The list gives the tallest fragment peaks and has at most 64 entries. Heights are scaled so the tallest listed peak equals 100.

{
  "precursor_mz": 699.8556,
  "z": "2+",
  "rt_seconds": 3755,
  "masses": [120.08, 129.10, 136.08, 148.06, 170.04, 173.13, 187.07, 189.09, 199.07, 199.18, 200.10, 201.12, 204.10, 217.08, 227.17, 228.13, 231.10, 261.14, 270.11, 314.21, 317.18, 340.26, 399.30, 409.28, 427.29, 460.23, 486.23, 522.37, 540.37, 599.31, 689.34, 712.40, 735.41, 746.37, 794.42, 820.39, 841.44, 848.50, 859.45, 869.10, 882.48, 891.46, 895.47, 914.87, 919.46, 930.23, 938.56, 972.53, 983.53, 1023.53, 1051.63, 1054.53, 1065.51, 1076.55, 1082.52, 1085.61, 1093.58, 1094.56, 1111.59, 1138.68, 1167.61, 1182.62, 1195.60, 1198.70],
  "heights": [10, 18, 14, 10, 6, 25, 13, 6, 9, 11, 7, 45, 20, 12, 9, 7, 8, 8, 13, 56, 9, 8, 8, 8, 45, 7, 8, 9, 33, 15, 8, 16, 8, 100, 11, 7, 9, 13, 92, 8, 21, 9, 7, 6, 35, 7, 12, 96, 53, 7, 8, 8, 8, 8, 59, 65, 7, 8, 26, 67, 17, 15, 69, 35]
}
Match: DTAQTFRVYLNA [high]
Formula: C62H95N17O20 | Calculated monoisotopic mass: 1397.6939 Da | Precursor error: +1.9 ppm | Bonds covered: 9 of 11 | Residues whose order the peaks leave open: D1-T2, N11-A12
Peak labels:
ion	m/z
b10+	1195.60
b9+	1082.52
y8+	983.53
b8+	919.46
y9+	1111.59
y7+	882.48
y2+	204.10
a10+	1167.61
y10+	1182.62
imm Y	136.08
y2-NH3+	187.07
b3-H2O+	270.11
b2+	217.08
imm F	120.08
b2-H2O+	199.07
a8+	891.46
y3+	317.18
b9-NH3+	1065.51
a9+	1054.53
y9-NH3+	1094.56
y6+	735.41
y9-H2O+	1093.58
b7+	820.39
b8++	460.23
a2+	189.09

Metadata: Origin (species): Bos taurus. Digestion enzyme: none used.